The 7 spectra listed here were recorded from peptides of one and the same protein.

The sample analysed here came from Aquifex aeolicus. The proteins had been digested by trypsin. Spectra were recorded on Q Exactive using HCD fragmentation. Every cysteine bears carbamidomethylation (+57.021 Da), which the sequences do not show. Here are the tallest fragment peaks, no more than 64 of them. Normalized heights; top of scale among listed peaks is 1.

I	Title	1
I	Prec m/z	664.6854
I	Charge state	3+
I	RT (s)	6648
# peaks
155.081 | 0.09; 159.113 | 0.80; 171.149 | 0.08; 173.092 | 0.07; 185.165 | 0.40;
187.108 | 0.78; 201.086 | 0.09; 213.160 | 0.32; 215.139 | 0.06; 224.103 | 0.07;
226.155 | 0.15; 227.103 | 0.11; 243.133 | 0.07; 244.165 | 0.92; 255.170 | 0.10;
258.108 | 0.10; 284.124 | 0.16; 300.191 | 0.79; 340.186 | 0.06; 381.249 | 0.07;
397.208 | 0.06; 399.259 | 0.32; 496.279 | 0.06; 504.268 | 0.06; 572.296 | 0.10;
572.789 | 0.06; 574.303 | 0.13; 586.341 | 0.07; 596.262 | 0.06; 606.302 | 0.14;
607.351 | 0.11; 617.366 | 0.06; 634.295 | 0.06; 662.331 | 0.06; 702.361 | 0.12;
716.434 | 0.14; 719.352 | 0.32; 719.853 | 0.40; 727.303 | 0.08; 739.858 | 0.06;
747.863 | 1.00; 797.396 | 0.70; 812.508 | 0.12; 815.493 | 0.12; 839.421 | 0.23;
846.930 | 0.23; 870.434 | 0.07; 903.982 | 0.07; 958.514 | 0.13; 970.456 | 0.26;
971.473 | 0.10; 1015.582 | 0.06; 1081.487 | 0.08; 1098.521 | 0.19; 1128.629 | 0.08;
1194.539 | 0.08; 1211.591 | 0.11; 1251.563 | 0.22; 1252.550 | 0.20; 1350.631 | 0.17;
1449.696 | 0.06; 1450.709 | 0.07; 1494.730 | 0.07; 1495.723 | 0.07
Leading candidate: SVIVVGPELQMHQCGLPK
Confidence: 99%
Next best: n/a
Fragment matches: 244.17 [y(2)], 574.30 [y(5)], 702.36 [y(6)], 839.42 [y(7)], 970.46 [y(8)], 1098.52 [y(9)], 1211.59 [y(10)], 606.30 [y(10) 2+], 719.35 [y(12) 2+], 1494.73 [y(13)], 747.86 [y(13) 2+], 797.40 [y(14) 2+], 846.93 [y(15) 2+], 187.11 [b(2)], 300.19 [b(3)], 399.26 [b(4)], 226.16 [y(2)-H2O], 1081.49 [y(9)-NH3], 381.25 [b(4)-H2O], 159.11 [a(2)], 155.08 [internal GP], 185.17 [internal VI-CO], 213.16 [internal VI], 215.14 [internal EL-CO], 227.10 [internal PE], 243.13 [internal EL], 284.12 [internal GPE], 340.19 [internal PEL], 397.21 [internal GPEL], 719.85 [y(12) 2+ 13C], 1495.72 [y(13) 13C]

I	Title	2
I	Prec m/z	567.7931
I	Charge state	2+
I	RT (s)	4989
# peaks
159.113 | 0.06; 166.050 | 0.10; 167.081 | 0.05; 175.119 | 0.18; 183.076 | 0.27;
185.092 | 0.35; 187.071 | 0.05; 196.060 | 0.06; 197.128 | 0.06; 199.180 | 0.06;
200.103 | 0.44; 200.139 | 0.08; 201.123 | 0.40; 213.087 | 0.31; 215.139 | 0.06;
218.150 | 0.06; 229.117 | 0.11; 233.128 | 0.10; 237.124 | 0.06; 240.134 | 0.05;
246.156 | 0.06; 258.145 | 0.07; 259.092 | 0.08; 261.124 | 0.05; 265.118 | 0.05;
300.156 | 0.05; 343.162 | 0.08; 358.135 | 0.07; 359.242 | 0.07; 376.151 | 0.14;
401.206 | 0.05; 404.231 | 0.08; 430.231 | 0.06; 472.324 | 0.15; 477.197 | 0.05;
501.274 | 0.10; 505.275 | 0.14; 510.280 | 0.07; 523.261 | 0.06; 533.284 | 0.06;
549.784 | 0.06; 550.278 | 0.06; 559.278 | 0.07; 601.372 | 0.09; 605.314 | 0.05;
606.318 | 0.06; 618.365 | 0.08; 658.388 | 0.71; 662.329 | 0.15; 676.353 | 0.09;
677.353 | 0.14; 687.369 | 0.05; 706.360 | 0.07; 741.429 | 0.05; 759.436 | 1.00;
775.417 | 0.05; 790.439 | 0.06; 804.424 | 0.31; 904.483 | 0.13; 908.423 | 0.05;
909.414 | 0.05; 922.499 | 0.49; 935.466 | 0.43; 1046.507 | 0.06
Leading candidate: DPYTGEIIAR
Confidence: 99%
Next best: n/a
Fragment matches: 175.12 [y(1)], 246.16 [y(2)], 359.24 [y(3)], 472.32 [y(4)], 601.37 [y(5)], 658.39 [y(6)], 759.44 [y(7)], 922.50 [y(8)], 510.28 [y(9) 2+], 213.09 [b(2)], 376.15 [b(3)], 477.20 [b(4)], 741.43 [y(7)-H2O], 904.48 [y(8)-H2O], 501.27 [y(9)-H2O 2+], 185.09 [a(2)], 559.28 [parent-NH3 2+], 187.07 [internal GE], 233.13 [internal PY-CO], 237.12 [internal YT-CO], 261.12 [internal PY], 265.12 [internal YT], 300.16 [internal GEI], 401.21 [internal TGEI]

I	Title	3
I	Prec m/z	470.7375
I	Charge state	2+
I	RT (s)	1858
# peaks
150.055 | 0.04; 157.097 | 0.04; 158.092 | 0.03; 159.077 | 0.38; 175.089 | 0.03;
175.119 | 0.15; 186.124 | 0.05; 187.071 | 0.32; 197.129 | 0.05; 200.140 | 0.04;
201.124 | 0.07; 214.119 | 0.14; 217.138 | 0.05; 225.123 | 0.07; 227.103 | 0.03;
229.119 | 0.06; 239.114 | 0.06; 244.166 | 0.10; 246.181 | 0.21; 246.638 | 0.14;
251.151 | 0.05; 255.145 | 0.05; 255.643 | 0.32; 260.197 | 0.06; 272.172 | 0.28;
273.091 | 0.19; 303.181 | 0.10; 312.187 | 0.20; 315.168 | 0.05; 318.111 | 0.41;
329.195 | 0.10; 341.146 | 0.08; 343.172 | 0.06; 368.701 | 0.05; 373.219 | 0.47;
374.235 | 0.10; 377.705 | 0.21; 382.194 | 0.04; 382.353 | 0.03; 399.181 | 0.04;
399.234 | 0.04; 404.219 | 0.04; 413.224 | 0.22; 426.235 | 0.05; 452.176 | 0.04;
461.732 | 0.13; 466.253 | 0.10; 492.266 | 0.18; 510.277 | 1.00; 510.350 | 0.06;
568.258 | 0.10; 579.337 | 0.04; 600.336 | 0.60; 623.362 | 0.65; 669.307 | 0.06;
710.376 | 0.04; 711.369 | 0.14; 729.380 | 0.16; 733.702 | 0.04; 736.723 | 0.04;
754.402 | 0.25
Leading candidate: DAMLHTPR
Confidence: 99%
Next best: n/a
Fragment matches: 175.12 [y(1)], 272.17 [y(2)], 373.22 [y(3)], 510.28 [y(4)], 255.64 [y(4) 2+], 623.36 [y(5)], 312.19 [y(5) 2+], 754.40 [y(6)], 377.71 [y(6) 2+], 413.22 [y(7) 2+], 187.07 [b(2)], 318.11 [b(3)], 568.26 [b(5)], 669.31 [b(6)], 158.09 [y(1)-NH3], 255.15 [y(2)-NH3], 492.27 [y(4)-H2O], 246.64 [y(4)-H2O 2+], 303.18 [y(5)-H2O 2+], 368.70 [y(6)-H2O 2+], 404.22 [y(7)-H2O 2+], 159.08 [a(2)], 461.73 [parent-H2O 2+], 239.11 [internal HT], 251.15 [internal LH]

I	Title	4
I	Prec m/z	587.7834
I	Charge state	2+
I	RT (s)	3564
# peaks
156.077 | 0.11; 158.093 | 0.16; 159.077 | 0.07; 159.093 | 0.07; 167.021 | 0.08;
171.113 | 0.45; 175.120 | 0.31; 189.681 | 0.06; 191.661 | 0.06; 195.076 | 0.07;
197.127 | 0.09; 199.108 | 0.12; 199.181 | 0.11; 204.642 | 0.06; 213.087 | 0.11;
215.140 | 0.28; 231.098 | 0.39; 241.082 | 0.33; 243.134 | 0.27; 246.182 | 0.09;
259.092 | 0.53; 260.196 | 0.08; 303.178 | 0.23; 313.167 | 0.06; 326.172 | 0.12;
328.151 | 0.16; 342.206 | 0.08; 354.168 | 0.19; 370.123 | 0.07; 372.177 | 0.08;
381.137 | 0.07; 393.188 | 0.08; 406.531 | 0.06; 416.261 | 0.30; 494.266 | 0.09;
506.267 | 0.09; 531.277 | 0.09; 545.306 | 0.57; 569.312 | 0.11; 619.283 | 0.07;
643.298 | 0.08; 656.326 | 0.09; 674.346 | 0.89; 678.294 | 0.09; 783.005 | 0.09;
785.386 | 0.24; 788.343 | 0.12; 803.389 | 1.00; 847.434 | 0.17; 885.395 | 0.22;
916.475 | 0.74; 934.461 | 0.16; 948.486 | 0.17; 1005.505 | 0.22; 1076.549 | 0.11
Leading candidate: EELEEEIQR
Confidence: 99%
Next best: n/a
Fragment matches: 175.12 [y(1)], 303.18 [y(2)], 416.26 [y(3)], 545.31 [y(4)], 674.35 [y(5)], 803.39 [y(6)], 916.48 [y(7)], 259.09 [b(2)], 372.18 [b(3)], 158.09 [y(1)-NH3], 785.39 [y(6)-H2O], 241.08 [b(2)-H2O], 354.17 [b(3)-H2O], 231.10 [a(2)], 215.14 [internal EL-CO], 243.13 [internal EL]
Probably co-isolated: VAASGANVMEVK (2+, m/z 588.31): 171.11 [b(2)], 246.18 [y(2)], 506.27 [y(4)], 847.43 [y(8)], 934.46 [y(9)], 1005.51 [y(10)], 1076.55 [y(11)]

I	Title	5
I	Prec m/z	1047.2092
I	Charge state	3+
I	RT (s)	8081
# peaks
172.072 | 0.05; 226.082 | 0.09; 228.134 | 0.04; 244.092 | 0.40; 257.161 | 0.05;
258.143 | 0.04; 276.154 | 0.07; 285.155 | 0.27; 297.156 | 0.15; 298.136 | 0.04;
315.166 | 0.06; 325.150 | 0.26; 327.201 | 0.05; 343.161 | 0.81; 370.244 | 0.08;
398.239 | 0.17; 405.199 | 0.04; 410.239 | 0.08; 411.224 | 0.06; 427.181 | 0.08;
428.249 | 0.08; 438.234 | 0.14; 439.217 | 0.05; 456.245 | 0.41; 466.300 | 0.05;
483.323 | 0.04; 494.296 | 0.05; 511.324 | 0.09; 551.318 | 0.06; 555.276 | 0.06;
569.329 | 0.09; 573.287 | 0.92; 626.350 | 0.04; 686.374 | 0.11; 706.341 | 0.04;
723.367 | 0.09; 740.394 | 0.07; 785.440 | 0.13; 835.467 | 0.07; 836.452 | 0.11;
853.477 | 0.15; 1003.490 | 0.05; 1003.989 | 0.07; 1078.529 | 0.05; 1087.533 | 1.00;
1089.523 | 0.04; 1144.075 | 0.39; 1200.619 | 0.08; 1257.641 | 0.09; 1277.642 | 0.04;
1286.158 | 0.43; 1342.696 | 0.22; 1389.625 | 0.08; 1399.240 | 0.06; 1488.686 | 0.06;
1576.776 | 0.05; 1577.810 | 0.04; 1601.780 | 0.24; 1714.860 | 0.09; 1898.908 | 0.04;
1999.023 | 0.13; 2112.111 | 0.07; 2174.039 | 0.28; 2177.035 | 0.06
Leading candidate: ENVIIGNIIPAGTGVDEYREVDVIPAEEK
Confidence: 99%
Next best: n/a
Fragment matches: 276.15 [y(2)], 405.20 [y(3)], 573.29 [y(5)], 686.37 [y(6)], 785.44 [y(7)], 1576.78 [y(13)], 1003.49 [y(18) 2+], 2174.04 [y(20)], 1087.53 [y(20) 2+], 1144.08 [y(21) 2+], 1200.62 [y(22) 2+], 1257.64 [y(23) 2+], 1286.16 [y(24) 2+], 1342.70 [y(25) 2+], 1399.24 [y(26) 2+], 244.09 [b(2)], 343.16 [b(3)], 456.25 [b(4)], 569.33 [b(5)], 626.35 [b(6)], 740.39 [b(7)], 853.48 [b(8)], 258.14 [y(2)-H2O], 555.28 [y(5)-H2O], 1078.53 [y(20)-H2O 2+], 1277.64 [y(24)-NH3 2+], 226.08 [b(2)-H2O], 325.15 [b(3)-H2O], 438.23 [b(4)-H2O], 439.22 [b(4)-NH3], 551.32 [b(5)-H2O], 723.37 [b(7)-NH3], 835.47 [b(8)-H2O], 836.45 [b(8)-NH3], 315.17 [a(3)], 428.25 [a(4)], 172.07 [internal GN], 228.13 [internal NI], 285.16 [internal IGN], 327.20 [internal NVI], 398.24 [internal IIGN], 411.22 [internal IPAE], 427.18 [internal PAEE], 1003.99 [y(18) 2+ 13C]

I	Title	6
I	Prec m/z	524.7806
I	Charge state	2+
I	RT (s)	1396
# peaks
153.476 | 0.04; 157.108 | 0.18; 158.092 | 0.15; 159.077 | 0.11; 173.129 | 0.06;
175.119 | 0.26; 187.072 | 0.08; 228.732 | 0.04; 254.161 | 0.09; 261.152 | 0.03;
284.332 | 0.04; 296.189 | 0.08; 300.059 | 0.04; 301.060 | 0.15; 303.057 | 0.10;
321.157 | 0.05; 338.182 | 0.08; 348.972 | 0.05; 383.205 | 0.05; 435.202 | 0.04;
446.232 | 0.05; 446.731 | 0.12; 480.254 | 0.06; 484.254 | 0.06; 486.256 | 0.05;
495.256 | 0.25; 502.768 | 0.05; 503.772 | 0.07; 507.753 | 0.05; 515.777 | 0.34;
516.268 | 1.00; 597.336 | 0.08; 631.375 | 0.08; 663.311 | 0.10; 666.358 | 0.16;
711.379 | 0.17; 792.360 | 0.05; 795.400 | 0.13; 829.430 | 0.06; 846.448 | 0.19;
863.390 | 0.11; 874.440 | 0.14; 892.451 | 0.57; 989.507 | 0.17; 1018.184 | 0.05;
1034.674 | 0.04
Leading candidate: RPETLNYR
Confidence: 99%
Next best: n/a
Fragment matches: 175.12 [y(1)], 338.18 [y(2)], 666.36 [y(5)], 795.40 [y(6)], 892.45 [y(7)], 446.73 [y(7) 2+], 254.16 [b(2)], 383.21 [b(3)], 484.25 [b(4)], 597.34 [b(5)], 711.38 [b(6)], 874.44 [b(7)], 157.11 [y(1)-H2O], 158.09 [y(1)-NH3], 321.16 [y(2)-NH3], 435.20 [y(3)-NH3], 846.45 [a(7)], 515.78 [parent-H2O 2+], 516.27 [parent-NH3 2+]

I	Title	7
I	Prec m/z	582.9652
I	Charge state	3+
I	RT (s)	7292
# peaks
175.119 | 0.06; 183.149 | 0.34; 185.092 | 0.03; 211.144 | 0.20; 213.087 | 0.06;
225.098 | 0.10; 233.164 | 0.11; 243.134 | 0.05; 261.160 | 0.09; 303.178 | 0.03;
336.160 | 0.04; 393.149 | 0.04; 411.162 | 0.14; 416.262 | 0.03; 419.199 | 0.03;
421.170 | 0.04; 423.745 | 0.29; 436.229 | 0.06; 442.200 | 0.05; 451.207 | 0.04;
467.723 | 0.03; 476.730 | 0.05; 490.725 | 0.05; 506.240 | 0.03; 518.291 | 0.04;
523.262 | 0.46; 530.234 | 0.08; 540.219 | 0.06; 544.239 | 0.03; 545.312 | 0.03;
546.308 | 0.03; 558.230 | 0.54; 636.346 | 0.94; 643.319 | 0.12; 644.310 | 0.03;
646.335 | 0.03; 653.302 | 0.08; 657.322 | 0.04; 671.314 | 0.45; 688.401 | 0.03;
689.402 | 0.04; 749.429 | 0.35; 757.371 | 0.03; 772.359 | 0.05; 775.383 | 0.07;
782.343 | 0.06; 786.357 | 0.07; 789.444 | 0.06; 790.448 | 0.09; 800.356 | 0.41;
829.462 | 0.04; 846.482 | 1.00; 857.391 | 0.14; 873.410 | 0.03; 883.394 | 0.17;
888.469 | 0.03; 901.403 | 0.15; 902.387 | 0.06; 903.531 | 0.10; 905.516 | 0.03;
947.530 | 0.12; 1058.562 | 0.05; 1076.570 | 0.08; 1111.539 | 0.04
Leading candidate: HSGEFIETPIISNFR
Confidence: 99%
Next best: n/a
Fragment matches: 175.12 [y(1)], 436.23 [y(3)], 523.26 [y(4)], 636.35 [y(5)], 749.43 [y(6)], 846.48 [y(7)], 423.75 [y(7) 2+], 947.53 [y(8)], 1076.57 [y(9)], 225.10 [b(2)], 411.16 [b(4)], 558.23 [b(5)], 671.31 [b(6)], 336.16 [b(6) 2+], 800.36 [b(7)], 901.40 [b(8)], 451.21 [b(8) 2+], 1111.54 [b(10)], 419.20 [y(3)-NH3], 506.24 [y(4)-NH3], 829.46 [y(7)-NH3], 1058.56 [y(9)-H2O], 393.15 [b(4)-H2O], 540.22 [b(5)-H2O], 653.30 [b(6)-H2O], 782.34 [b(7)-H2O], 883.39 [b(8)-H2O], 442.20 [b(8)-H2O 2+], 490.73 [b(9)-H2O 2+], 530.23 [a(5)], 643.32 [a(6)], 772.36 [a(7)], 873.41 [a(8)], 183.15 [internal PI-CO], 211.14 [internal PI], 233.16 [internal FI-CO], 243.13 [internal IE], 261.16 [internal FI], 421.17 [internal SGEF]

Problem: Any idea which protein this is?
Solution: DNA-directed RNA polymerase subunit beta' (rpoC, O67763).